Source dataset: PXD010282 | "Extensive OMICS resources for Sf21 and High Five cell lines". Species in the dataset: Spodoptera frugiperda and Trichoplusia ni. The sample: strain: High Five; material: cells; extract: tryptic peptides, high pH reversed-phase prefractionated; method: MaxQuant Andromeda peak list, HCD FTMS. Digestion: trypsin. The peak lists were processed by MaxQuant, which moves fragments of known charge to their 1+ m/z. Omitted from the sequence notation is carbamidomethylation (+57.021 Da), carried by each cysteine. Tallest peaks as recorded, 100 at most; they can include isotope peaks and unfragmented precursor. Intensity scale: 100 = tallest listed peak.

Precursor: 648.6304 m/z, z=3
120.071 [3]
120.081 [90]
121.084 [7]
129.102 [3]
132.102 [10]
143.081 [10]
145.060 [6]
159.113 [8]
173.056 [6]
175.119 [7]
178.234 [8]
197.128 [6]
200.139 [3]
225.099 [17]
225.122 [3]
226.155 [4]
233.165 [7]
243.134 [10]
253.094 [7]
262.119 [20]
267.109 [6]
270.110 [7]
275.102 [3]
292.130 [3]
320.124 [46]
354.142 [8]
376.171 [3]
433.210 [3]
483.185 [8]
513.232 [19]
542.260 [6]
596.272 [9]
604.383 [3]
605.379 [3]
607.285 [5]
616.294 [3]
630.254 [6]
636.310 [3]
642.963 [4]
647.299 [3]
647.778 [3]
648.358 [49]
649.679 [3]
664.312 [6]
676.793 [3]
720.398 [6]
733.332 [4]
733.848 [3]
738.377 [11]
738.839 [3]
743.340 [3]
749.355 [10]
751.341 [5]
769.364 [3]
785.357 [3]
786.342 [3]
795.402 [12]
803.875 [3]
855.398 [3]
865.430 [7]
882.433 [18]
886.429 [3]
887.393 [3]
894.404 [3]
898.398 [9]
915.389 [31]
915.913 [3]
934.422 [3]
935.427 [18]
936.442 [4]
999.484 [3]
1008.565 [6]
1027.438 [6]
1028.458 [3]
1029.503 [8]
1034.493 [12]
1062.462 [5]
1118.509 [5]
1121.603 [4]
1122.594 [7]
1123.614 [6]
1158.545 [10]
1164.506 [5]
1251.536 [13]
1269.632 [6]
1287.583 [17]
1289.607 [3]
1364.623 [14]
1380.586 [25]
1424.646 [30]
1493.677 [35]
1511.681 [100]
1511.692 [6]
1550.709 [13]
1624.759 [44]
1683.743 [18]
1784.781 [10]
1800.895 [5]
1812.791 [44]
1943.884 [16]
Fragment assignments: y1 132.102; y3 376.171; y4 513.232; y6 738.377; y7 795.402; y8 882.433; y9 1029.503; y10 1158.545; y11 1287.583; y12 1424.646; y13 1511.681; y14 1624.759; y14^3+ 542.260; y15^2+ 886.429; b2 173.056; b3 320.124; b4 433.210; b7 786.342; b8 915.389; b9 1062.462; b15 1683.743; b16 1812.791; y2-18 243.134; y13-18 1493.677; y14-18^2+ 803.875; b14-18 1550.709; a2 145.060; a3 292.130; a8 887.393; a16 1784.781; precursor-17^3+ 642.963; precursor 1943.884; int(SH) 225.099; int(PK) 226.155; int(HD) 253.094; int(HE) 267.109; int(SHE) 354.142; int(SHEE) 483.185; int(PKHDE) 607.285; F immonium 120.081; F immonium M+1 121.084
Rank 1: N[+0.9840]GFISHEEFSGPKHDEL
Probability: 98%
Formula: C86H122N22O30 | Mass error: -0.2 ppm | Bond coverage: 14 of 16 | Neutral mass: 1942.869 Da | Residues whose order the peaks leave open: N1-G2, P12-K13